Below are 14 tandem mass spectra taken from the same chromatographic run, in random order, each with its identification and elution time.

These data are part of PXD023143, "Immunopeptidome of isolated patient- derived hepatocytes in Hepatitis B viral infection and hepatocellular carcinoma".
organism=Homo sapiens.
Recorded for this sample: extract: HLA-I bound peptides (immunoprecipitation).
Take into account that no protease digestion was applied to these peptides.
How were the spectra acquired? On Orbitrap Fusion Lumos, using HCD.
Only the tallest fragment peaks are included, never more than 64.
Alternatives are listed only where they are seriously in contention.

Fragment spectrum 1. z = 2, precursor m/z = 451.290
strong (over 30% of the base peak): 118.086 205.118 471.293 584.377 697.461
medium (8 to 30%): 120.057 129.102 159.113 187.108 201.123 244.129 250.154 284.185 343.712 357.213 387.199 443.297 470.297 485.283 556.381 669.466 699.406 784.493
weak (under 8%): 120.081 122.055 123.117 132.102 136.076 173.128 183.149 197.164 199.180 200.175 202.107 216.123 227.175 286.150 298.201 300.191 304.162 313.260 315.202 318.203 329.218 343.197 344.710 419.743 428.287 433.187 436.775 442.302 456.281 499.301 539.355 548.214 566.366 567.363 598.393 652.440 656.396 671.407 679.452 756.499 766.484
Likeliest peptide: KVSGVILSV
Estimated confidence: near certain
Peak annotations:
118.086 → y1
205.118 → y2
318.203 → y3
315.202 → b3
471.293 → b5
584.377 → b6
697.461 → b7
784.493 → b8
187.108 → y2-H2O
300.191 → y3-H2O
656.396 → y7-H2O
566.366 → b6-H2O
679.452 → b7-H2O
766.484 → b8-H2O
200.175 → a2
443.297 → a5
556.381 → a6
669.466 → a7
756.499 → a8
173.128 → int LS-CO
199.180 → int IL-CO
201.123 → int LS
227.175 → int IL
244.129 → int VSG
343.197 → int VSGV
357.213 → int SGVI
Elution time: 61.4 minutes

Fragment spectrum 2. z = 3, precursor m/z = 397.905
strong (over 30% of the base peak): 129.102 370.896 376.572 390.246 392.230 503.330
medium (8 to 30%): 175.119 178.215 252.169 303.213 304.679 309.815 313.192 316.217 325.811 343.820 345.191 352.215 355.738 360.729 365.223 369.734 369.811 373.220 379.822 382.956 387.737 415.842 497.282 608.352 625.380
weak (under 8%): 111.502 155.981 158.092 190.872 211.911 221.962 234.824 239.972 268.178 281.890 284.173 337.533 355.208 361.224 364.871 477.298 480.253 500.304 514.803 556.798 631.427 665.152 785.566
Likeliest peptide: KRM(+15.99)EKISKR
Estimated confidence: near certain
Peak annotations:
175.119 → y1
303.213 → y2
390.246 → y3
503.330 → y4
252.169 → y4 2+
631.427 → y5
316.217 → y5 2+
355.208 → y8 3+
345.191 → b5 2+
158.092 → y1-NH3
373.220 → y3-NH3
268.178 → b2-NH3
497.282 → b4-CH4SO
625.380 → b5-CH4SO
376.572 → parent-CH4SO 3+
392.230 → parent-NH3 3+
Elution time: 17.4 minutes

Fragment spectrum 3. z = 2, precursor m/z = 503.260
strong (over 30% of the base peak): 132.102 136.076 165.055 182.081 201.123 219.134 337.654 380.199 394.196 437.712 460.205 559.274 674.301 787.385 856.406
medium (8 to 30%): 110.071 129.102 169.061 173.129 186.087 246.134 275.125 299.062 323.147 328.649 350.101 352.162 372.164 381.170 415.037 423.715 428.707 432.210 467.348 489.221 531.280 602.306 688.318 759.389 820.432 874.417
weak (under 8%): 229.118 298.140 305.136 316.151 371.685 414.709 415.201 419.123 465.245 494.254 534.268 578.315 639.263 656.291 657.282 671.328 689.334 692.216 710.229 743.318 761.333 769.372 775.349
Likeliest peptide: GQHHVDLSL
Estimated confidence: near certain
Peak annotations:
132.102 → y1
219.134 → y2
820.432 → y7
186.087 → b2
323.147 → b3
460.205 → b4
559.274 → b5
674.301 → b6
337.654 → b6 2+
787.385 → b7
394.196 → b7 2+
874.417 → b8
437.712 → b8 2+
201.123 → y2-H2O
169.061 → b2-NH3
305.136 → b3-H2O
656.291 → b6-H2O
328.649 → b6-H2O 2+
769.372 → b7-H2O
856.406 → b8-H2O
428.707 → b8-H2O 2+
432.210 → a4
531.280 → a5
759.389 → a7
494.254 → parent-H2O 2+
229.118 → int DL
275.125 → int HH
298.140 → int DLS-H2O
316.151 → int DLS
352.162 → int HVD
465.245 → int HVDL
489.221 → int HHVD
110.071 → imm. H
Elution time: 44.9 minutes

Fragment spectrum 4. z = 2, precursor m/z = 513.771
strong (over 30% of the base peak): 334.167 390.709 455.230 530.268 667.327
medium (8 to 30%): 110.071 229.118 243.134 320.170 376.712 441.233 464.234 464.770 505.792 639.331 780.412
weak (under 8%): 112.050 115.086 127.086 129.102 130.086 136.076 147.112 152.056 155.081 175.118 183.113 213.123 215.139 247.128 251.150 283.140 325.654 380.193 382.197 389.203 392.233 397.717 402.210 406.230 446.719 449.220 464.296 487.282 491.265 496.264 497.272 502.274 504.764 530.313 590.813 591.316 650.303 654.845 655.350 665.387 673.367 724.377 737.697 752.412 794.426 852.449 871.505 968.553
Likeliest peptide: RSSAQHLEV
Estimated confidence: very likely
Peak annotations:
247.128 → y2
497.272 → y4
402.210 → b4
530.268 → b5
667.327 → b6
334.167 → b6 2+
780.412 → b7
390.709 → b7 2+
455.230 → b8 2+
229.118 → y2-H2O
650.303 → b6-NH3
325.654 → b6-NH3 2+
382.197 → b7-NH3 2+
446.719 → b8-NH3 2+
502.274 → a5
639.331 → a6
752.412 → a7
504.764 → parent-H2O 2+
215.139 → int LE-CO
243.134 → int LE
251.150 → int HL
380.193 → int HLE
110.071 → imm. H
Elution time: 29.5 minutes

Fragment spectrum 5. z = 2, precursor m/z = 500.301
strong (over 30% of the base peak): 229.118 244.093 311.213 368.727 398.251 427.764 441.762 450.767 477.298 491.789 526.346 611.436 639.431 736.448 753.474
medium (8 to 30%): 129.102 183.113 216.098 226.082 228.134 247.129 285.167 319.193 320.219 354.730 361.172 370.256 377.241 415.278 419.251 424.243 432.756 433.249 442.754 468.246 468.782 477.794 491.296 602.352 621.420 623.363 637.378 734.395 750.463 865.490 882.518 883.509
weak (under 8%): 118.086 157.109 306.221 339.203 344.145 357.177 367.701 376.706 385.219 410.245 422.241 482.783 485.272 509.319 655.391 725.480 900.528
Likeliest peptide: RQIKINEV
Estimated confidence: near certain
Peak annotations:
118.086 → y1
247.129 → y2
361.172 → y3
602.352 → y5
285.167 → b2
398.251 → b3
526.346 → b4
639.431 → b5
320.219 → b5 2+
753.474 → b6
377.241 → b6 2+
882.518 → b7
441.762 → b7 2+
229.118 → y2-H2O
344.145 → y3-NH3
509.319 → b4-NH3
621.420 → b5-H2O
311.213 → b5-H2O 2+
736.448 → b6-NH3
368.727 → b6-NH3 2+
865.490 → b7-NH3
432.756 → b7-H2O 2+
433.249 → b7-NH3 2+
370.256 → a3
611.436 → a5
725.480 → a6
491.296 → parent-H2O 2+
491.789 → parent-NH3 2+
216.098 → int NE-CO
226.082 → int NE-H2O
228.134 → int IN
244.093 → int NE
357.177 → int INE
485.272 → int KINE
Elution time: 35.6 minutes

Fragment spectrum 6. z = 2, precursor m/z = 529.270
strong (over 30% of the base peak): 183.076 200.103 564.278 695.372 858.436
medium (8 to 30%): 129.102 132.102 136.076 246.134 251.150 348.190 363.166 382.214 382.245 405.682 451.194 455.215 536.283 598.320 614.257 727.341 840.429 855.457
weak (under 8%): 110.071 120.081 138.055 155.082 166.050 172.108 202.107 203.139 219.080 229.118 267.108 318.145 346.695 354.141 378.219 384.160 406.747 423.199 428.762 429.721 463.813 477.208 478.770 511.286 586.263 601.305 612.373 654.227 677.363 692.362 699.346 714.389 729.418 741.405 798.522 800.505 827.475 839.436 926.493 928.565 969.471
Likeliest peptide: AQYPSEHLI
Estimated confidence: near certain
Peak annotations:
132.102 → y1
382.245 → y3
511.286 → y4
598.320 → y5
695.372 → y6
348.190 → y6 2+
858.436 → y7
429.721 → y7 2+
200.103 → b2
363.166 → b3
677.363 → y6-H2O
840.429 → y7-H2O
969.471 → y8-NH3
183.076 → b2-NH3
172.108 → a2
251.150 → int HL
267.108 → int EH
354.141 → int SEH
451.194 → int PSEH
564.278 → int PSEHL
110.071 → imm. H
136.076 → imm. Y
Elution time: 53.0 minutes

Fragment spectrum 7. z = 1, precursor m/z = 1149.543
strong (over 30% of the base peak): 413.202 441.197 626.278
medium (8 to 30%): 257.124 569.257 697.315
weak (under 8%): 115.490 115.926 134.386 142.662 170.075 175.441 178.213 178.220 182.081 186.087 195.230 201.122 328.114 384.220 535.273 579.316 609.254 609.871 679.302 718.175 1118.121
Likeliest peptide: (-17.03)-QTDIQGALSAY
Estimated confidence: near certain
Peak annotations:
182.081 → y1
328.114 → b3
441.197 → b4
569.257 → b5
626.278 → b6
697.315 → b7
609.254 → b6-NH3
679.302 → b7-H2O
413.202 → a4
186.087 → int QG
201.122 → int LS
257.124 → int QGA
Elution time: 78.6 minutes

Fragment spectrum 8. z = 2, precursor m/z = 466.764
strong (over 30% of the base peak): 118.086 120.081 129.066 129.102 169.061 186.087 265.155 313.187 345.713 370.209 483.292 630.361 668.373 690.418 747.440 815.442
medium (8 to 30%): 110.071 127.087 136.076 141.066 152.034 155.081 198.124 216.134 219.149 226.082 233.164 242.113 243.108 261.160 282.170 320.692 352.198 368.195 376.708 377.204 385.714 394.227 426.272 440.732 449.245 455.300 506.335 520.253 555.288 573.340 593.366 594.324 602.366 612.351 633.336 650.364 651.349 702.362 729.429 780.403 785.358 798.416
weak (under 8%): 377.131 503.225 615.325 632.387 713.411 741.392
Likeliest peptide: GQGPSKLFV
Estimated confidence: near certain
Peak annotations:
118.086 → y1
265.155 → y2
506.335 → y4
593.366 → y5
690.418 → y6
345.713 → y6 2+
747.440 → y7
186.087 → b2
243.108 → b3
555.288 → b6
668.373 → b7
815.442 → b8
729.429 → y7-H2O
169.061 → b2-NH3
226.082 → b3-NH3
650.364 → b7-H2O
651.349 → b7-NH3
798.416 → b8-NH3
127.087 → int GP-CO
155.081 → int GP
198.124 → int SK-H2O
216.134 → int SK
233.164 → int LF-CO
242.113 → int GPS
261.160 → int LF
313.187 → int PSK
370.209 → int GPSK
426.272 → int PSKL
573.340 → int PSKLF
120.081 → imm. F
Elution time: 55.1 minutes

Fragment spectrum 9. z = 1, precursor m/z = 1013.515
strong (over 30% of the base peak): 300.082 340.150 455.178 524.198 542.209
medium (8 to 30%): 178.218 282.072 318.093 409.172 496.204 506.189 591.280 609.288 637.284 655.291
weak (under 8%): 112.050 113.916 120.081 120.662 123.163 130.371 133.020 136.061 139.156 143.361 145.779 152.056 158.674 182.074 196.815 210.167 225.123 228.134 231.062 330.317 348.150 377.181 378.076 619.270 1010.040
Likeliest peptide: (-17.03)-QLDDSILNI
Estimated confidence: near certain
Peak annotations:
225.123 → b2
340.150 → b3
455.178 → b4
542.209 → b5
655.291 → b6
228.134 → y2-H2O
524.198 → b5-H2O
637.284 → b6-H2O
231.062 → int DD
300.082 → int DDS-H2O
318.093 → int DDS
Elution time: 101.4 minutes

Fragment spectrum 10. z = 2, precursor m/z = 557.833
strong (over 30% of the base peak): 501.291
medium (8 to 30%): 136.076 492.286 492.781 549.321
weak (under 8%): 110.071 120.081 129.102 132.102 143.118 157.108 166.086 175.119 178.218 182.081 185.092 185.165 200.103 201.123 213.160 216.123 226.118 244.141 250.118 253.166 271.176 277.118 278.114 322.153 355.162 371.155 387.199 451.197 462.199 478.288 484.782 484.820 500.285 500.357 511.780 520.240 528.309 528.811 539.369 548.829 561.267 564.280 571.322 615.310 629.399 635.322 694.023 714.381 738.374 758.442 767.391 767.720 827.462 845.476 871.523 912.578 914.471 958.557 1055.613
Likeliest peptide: RSIEEVLRI
Estimated confidence: near certain
Peak annotations:
132.102 → y1
500.357 → y4
629.399 → y5
758.442 → y6
871.523 → y7
958.557 → y8
244.141 → b2
615.310 → b5
714.381 → b6
827.462 → b7
492.286 → b8 2+
271.176 → y2-NH3
548.829 → parent-H2O 2+
549.321 → parent-NH3 2+
Elution time: 62.7 minutes

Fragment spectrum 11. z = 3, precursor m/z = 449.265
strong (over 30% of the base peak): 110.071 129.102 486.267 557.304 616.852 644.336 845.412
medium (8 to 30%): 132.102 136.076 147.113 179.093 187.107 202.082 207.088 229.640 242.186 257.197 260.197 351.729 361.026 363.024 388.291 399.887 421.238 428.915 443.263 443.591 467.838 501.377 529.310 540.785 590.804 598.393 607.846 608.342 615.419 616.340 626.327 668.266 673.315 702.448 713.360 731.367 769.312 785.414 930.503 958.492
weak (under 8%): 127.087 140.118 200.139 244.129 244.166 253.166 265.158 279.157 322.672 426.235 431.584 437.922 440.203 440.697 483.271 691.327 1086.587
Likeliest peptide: IRSEASSNLKKL
Estimated confidence: near certain
Peak annotations:
132.102 → y1
260.197 → y2
388.291 → y3
501.377 → y4
615.419 → y5
702.448 → y6
351.729 → y6 2+
616.852 → y11 2+
486.267 → b4
557.304 → b5
279.157 → b5 2+
644.336 → b6
322.672 → b6 2+
731.367 → b7
845.412 → b8
958.492 → b9
1086.587 → b10
607.846 → b11 2+
242.186 → y2-H2O
598.393 → y5-NH3
608.342 → y11-NH3 2+
253.166 → b2-NH3
127.087 → b2-NH3 2+
626.327 → b6-H2O
713.360 → b7-H2O
529.310 → a5
616.340 → a6
930.503 → a9
443.263 → parent-H2O 3+
443.591 → parent-NH3 3+
202.082 → int SN
257.197 → int KK
Elution time: 30.5 minutes

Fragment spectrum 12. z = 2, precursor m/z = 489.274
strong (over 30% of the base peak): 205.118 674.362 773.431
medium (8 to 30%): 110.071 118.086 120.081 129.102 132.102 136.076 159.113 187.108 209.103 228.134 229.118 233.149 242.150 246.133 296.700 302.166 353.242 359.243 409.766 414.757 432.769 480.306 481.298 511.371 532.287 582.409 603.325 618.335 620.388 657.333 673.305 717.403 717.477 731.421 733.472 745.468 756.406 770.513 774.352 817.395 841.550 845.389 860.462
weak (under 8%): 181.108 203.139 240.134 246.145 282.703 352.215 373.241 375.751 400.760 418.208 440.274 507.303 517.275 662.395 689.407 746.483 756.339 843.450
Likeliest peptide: KQFQAAVSV
Estimated confidence: near certain
Peak annotations:
118.086 → y1
205.118 → y2
532.287 → b4
603.325 → b5
302.166 → b5 2+
674.362 → b6
773.431 → b7
860.462 → b8
187.108 → y2-H2O
240.134 → b2-NH3
657.333 → b6-NH3
756.406 → b7-NH3
242.150 → int AAV
418.208 → int FQAA
120.081 → imm. F
Probable co-eluting peptide: HAAKVILQV/2 at m/z 489.81, with b2 209.103, y2 246.145, b5 507.303, b6 620.388, b7 733.472, y7 770.513, y8 841.550
Elution time: 46.5 minutes

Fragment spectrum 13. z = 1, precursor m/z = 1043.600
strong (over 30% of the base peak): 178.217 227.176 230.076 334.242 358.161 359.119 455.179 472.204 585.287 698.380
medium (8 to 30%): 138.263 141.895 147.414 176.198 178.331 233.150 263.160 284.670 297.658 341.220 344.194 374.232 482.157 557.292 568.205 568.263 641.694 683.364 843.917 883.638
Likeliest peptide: ILNDEIITI
Estimated confidence: near certain
Peak annotations:
233.150 → y2
227.176 → b2
341.220 → b3
585.287 → b5
698.380 → b6
568.263 → b5-NH3
557.292 → a5
358.161 → int DEI
359.119 → int NDE
472.204 → int LNDE
Elution time: 83.7 minutes

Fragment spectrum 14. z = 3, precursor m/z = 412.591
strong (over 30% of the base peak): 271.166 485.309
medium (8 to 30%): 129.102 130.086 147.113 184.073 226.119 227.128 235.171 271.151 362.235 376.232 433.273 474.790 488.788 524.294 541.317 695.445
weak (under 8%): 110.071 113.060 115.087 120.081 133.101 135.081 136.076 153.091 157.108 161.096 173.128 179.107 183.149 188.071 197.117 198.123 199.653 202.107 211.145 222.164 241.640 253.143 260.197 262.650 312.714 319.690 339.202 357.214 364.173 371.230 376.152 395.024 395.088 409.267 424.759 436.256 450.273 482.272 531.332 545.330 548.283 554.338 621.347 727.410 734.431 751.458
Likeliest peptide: RRLDPIPQLK
Estimated confidence: near certain
Peak annotations:
147.113 → y1
260.197 → y2
485.309 → y4
695.445 → y6
157.108 → b2 2+
541.317 → b4
271.166 → b4 2+
319.690 → b5 2+
751.458 → b6
376.232 → b6 2+
424.759 → b7 2+
488.788 → b8 2+
545.330 → b9 2+
129.102 → y1-H2O
130.086 → y1-NH3
371.230 → y3-NH3
531.332 → y9-H2O 2+
409.267 → b3-NH3
524.294 → b4-NH3
262.650 → b4-NH3 2+
621.347 → b5-NH3
734.431 → b6-NH3
183.149 → int PI-CO
198.123 → int PQ-CO
211.145 → int PI
226.119 → int PQ
339.202 → int IPQ
436.256 → int PIPQ
482.272 → int RLDP
Elution time: 44.4 minutes